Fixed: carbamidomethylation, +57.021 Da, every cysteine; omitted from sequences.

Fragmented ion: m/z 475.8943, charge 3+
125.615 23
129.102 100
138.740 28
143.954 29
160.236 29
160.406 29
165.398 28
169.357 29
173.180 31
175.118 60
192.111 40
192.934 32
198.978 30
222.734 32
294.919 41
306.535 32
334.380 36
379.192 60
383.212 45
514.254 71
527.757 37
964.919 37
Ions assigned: 175.118 [y1] | 383.212 [y3] | 192.111 [y3 2+] | 514.254 [y4] | 379.192 [y6 2+]
Assignment: LGHM[Oxidation]VDDKMHAR - probable
PTMs: oxidation on M4 | Formula: C58H96N20O18S2 | Monoisotopic mass: 1424.6653 Da | Precursor mass error: -3.0 ppm | Cleavages seen: 4 of 11 | Protein match: DNA-directed RNA polymerase subunit beta (rpoB, A5FIJ3) | Location: 1164-1175 | Neutral mass: 1424.661 Da

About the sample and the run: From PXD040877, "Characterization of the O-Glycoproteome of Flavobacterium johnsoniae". The sample material stems from Flavobacterium johnsoniae UW101. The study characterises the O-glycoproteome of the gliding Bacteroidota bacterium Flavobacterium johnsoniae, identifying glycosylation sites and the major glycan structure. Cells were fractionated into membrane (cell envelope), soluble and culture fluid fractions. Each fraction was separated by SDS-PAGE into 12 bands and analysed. Sample conditions: strain: UW101; extract: SDS-PAGE gel bands, trypsin digest. Enzyme: trypsin. The spectra were recorded on Orbitrap Fusion Lumos.